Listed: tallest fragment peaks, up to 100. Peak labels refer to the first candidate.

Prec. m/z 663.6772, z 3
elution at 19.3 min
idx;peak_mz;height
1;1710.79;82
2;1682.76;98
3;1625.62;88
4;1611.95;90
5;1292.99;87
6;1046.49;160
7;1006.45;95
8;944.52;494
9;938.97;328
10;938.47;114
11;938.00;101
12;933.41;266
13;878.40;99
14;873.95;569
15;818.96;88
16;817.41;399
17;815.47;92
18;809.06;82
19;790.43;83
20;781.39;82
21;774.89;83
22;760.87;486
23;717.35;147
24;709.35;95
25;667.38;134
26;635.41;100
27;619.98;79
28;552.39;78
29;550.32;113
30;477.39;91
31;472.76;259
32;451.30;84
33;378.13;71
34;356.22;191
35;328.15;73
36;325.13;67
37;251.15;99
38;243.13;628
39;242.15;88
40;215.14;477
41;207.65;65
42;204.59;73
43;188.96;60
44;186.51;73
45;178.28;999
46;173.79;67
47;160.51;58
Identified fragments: 1006.45 y8; 717.35 y12^2; 760.87 y13^2 +S; 817.41 y14^2 +L; 873.95 y15^2 +I; 938.47 y16^2 +E; 243.13 b2 +IE; 356.22 b3 +I; 215.14 a2
Proposed peptides:
- IEILSTINVEHSDDLYK, probable, 90%
PTMs: none | Calculated mass: 1988.0102 Da | Mass error: -0.2 ppm | Bond coverage: 6 of 16 | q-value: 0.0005 | Protein match: Uncharacterized protein YpmA (ypmA, P54395) | Location: 5-21 | Protein's organism: Bacillus subtilis | Neutral mass: 1988.010 Da

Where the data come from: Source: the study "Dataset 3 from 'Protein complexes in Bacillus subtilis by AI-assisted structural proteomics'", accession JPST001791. Organism(s): Bacillus subtilis subsp. subtilis str. 168. Conditions of this sample: strain: 168; material: cells, soluble proteome; treatment: in-cell crosslinking with DSSO; extract: crosslinked peptides enriched by cation exchange and size exclusion chromatography. Digested with trypsin. Instrument: Orbitrap Fusion Lumos.